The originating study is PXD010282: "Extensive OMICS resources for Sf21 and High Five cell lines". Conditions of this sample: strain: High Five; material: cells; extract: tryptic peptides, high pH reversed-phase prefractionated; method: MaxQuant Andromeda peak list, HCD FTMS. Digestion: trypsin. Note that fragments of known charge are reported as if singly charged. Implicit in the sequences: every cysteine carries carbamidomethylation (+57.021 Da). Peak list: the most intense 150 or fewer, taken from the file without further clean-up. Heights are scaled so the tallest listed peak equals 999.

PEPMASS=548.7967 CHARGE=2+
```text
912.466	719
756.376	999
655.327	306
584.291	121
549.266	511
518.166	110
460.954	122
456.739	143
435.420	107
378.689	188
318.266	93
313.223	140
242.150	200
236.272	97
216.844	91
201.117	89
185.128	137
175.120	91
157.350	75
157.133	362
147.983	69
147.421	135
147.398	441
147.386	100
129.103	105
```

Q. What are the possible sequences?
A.
#1 ALGVTAGSHGAR, probability 0.99

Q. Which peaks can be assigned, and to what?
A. y(8) 756.376 | y(10) 912.466 | a(2) 157.133 | y(7) 655.327 | b(3) 242.150 | y(8)^2+ 378.689 | y(10)^2+ 456.739 | b(2) 185.128 | y(6) 584.291 | y(1) 175.120

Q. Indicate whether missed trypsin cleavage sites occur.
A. Missed cleavages: none.